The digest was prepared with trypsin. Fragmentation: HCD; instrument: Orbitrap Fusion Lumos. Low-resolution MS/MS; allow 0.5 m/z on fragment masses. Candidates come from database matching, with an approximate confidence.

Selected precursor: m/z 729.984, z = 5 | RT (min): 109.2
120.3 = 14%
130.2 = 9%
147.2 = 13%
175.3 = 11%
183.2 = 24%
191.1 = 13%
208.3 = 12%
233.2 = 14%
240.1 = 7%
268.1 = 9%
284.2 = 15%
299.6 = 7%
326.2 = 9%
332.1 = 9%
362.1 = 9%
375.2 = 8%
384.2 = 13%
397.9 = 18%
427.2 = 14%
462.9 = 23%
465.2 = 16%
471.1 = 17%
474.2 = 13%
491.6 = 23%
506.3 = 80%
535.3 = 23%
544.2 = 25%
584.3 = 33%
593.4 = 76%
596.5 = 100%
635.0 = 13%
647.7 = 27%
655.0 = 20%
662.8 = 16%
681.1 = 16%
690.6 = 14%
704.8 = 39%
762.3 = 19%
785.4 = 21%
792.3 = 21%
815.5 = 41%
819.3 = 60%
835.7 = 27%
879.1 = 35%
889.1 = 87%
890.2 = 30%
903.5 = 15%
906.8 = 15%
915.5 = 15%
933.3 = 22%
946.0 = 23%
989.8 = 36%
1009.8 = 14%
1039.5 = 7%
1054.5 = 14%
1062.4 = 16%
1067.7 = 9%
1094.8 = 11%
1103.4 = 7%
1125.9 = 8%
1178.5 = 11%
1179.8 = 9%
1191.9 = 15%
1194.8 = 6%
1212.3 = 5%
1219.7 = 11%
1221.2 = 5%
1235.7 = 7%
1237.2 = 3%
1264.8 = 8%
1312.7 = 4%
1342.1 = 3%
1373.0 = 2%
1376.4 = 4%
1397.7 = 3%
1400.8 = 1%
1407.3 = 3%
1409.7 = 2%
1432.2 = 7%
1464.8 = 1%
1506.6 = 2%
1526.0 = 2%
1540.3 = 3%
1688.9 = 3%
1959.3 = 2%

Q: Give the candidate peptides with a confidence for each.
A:
- [-17.0265]-QVIREDLGKEIHDLFLSFDDTPLGAASLAQVHK: 99%

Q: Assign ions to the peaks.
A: 147.2 -> y1 | 284.2 -> y2 | 427.2 -> y8 2+ | 462.9 -> y9 2+ | 1094.8 -> y11 | 596.5 -> y12 2+ | 835.7 -> y16 2+ | 879.1 -> y17 2+ | 1312.7 -> y24 2+ | 1264.8 -> b11 | 815.5 -> b14 2+ | 946.0 -> b16 2+ | 1062.4 -> b18 2+ | 785.4 -> b20 3+ | 819.3 -> b21 3+ | 1397.7 -> b25 2+ | 130.2 -> y1-NH3 | 183.2 -> a2 | 704.8 -> y14 2+ or y20-H2O 3+ | 889.1 -> b15 2+ or b23 3+ | 1191.9 -> y22 2+ or y12 | 120.3 -> F immonium

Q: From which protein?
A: AarF domain-containing protein kinase 1 (Adck1, Q9D0L4), residues 132 to 164.

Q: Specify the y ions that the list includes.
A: y1, y2, y8, y9, y11, y12, y16, y17 and y24.

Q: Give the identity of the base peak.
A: The peak at m/z 596.5 is y12 2+: the last 12 residues (PLGAASLAQVHK), charge 2+.